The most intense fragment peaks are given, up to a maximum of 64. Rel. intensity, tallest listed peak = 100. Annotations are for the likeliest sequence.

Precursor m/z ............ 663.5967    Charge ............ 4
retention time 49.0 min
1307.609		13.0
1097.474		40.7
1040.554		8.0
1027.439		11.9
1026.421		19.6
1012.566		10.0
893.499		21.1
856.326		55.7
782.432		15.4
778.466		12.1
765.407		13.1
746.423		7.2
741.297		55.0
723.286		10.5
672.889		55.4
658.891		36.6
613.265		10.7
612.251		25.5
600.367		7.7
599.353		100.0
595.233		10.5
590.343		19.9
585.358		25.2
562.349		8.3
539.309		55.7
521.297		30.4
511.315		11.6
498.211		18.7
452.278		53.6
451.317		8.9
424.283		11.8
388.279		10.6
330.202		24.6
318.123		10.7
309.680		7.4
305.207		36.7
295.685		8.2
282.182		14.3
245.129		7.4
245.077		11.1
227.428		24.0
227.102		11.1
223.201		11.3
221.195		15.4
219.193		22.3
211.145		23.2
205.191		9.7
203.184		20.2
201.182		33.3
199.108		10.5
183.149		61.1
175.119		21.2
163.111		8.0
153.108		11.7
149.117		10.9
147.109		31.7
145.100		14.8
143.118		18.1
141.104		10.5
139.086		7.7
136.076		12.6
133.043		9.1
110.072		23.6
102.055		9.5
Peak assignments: 102.055 = Imm-E; 133.043 = Imm-C(cam); 136.076 = Imm-Y; 175.119 = y1; 183.149 = internal PL-CO; 199.108 = internal PE-CO; 211.145 = internal PL; 227.102 = internal PE; 245.077 = internal DE; 245.129 = internal FP; 282.182 = internal PLA; 318.123 = y2-NH3; 424.283 = a1; 452.278 = b1; 498.211 = y3; 511.315 = a2; 521.297 = b2-H2O; 539.309 = b2; 562.349 = internal EK(+304.21); 590.343 = b5-H2O++; 595.233 = y4-NH3; 599.353 = b5++; 612.251 = y4; 672.889 = b6++; 723.286 = y5-H2O; 741.297 = y5; 765.407 = b4; 856.326 = y6; 1026.421 = y8; 1097.474 = y9; 1307.609 = y11
Top candidate: (+304.21)-FSPEK(+304.21)FPLAGLDENYC(+57.02)R
Reliability: almost certain, 99%
Other contenders: none close
Molecular formula: C106[13C]14H183N29[15N]2O34S
Monoisotopic mass: 2650.3675 Da
Backbone bonds with an ion: 12 of 16
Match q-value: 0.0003
From protein: Plasminogen (PLG, A0A452E7A0)
Taxon: Capra hircus

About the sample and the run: The sample analysed here came from Capra hircus. Proteolysis: trypsin. The peptides were measured on Q Exactive HF.